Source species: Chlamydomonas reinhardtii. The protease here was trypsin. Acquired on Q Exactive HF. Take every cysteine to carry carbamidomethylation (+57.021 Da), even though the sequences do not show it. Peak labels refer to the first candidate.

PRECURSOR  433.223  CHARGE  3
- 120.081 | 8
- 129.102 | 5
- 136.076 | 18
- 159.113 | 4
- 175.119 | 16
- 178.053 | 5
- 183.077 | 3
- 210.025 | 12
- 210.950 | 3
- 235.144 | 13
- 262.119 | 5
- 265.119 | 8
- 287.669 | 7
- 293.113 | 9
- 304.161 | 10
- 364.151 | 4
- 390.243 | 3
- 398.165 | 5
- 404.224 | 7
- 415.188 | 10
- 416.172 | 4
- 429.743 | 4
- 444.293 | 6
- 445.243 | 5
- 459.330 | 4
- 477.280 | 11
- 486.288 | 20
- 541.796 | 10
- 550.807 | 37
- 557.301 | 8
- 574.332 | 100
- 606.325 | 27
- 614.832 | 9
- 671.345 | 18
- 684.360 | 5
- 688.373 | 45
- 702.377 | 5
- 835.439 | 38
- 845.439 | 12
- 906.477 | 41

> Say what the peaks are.
175.119: y1
390.243: y3
477.280: y4
574.332: y5
287.669: y5 2+
688.373: y6
835.439: y7
906.477: y8
557.301: y5-NH3
671.345: y6-NH3
235.144: a2
262.119: int FN
265.119: int YE-CO
293.113: int YE
364.151: int YEA
120.081: imm. F
136.076: imm. Y

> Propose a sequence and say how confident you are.
VYEAFNPSSKR - firm

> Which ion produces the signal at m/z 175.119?
The ion y1 gives the peak at m/z 175.119; it corresponds to the last residue (R), charge 1+.

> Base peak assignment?
m/z 574.332 is identified as y5, representing the last 5 residues (PSSKR), charge 1+.

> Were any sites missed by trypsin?
1, C-terminal to K10.